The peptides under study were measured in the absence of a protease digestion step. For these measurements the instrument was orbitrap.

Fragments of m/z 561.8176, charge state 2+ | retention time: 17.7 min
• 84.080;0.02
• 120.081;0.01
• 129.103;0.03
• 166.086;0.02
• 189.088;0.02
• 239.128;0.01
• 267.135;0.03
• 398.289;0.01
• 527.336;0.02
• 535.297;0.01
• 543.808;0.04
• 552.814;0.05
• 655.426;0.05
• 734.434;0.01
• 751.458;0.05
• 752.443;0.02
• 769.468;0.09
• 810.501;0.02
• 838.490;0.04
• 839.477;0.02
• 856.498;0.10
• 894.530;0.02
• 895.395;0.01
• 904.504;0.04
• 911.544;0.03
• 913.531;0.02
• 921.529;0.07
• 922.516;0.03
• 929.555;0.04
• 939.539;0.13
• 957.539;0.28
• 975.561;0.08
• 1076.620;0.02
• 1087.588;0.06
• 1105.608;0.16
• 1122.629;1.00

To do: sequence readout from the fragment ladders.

The 2+ precursor ion, m/z 561.8176, has neutral mass 1121.621 Da.

For the b series, read from the N-terminus and start from a proton (1.007):
b? 398.289: +397.282 = a gap of unknown composition
b? 527.336: +129.047 = E
b? 655.426: +128.090 = K
b? 769.468: +114.042 = N
b? 856.498: +87.030 = S
b? 957.539: +101.041 = T
Subtracting water and the last b ion from MH+: 147.08 = F

The steps fix {397.282}EKNSTF, where a mass stands for residues that they leave open.

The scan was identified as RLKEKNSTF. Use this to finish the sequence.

Gap 397.282 -> RLK (397.280)
The whole peptide comes to 1121.619 Da, against 1121.621 measured.

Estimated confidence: 0.99
Ions assigned:
166.086,y1
267.135,y2
398.289,b3
527.336,b4
655.426,b5
769.468,b6
856.498,b7
957.539,b8
751.458,b6-H2O
752.443,b6-NH3
838.490,b7-H2O
839.477,b7-NH3
939.539,b8-H2O
929.555,a8
552.814,parent-H2O++
1122.629,parent
84.080,immonium K-NH3
120.081,immonium F